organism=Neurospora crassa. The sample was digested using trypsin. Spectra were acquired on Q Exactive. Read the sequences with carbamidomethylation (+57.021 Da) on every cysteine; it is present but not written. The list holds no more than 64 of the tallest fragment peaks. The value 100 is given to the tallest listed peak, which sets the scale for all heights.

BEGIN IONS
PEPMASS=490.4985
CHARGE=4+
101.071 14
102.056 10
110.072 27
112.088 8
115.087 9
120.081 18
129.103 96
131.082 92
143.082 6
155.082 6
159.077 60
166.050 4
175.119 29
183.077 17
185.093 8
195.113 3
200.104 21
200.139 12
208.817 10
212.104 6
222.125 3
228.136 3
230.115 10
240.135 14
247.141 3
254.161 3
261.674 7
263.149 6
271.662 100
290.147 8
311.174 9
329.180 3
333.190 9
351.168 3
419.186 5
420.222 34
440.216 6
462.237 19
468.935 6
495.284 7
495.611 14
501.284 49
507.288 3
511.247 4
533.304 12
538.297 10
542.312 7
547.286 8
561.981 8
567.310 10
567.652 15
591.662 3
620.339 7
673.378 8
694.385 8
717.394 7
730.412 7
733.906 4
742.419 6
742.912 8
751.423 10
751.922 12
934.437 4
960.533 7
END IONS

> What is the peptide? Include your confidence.
1) EKEAAAKPLHS[+79.9663]PSLSASR [almost certain]

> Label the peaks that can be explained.
y1	175.119
y3	333.190
y4	420.222
y5	533.304
y6	620.339
y7	717.394
b10 2+	538.297
y9-H3PO4 2+	462.237
y11-H3PO4 2+	567.310
b2-H2O	240.135
b3-H2O 2+	185.093
b4-H2O	440.216
b5-H2O	511.247
a1	102.056
H immonium	110.072
R-NH3 immonium	112.088

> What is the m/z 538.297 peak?
m/z 538.297 represents b10 2+, namely the first 10 residues (EKEAAAKPLH), charge 2+.

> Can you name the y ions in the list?
y1, y3, y4, y5, y6 and y7.

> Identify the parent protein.
non-specific serine/threonine protein kinase (stk-38, Q7SBC1), residues 684 to 701.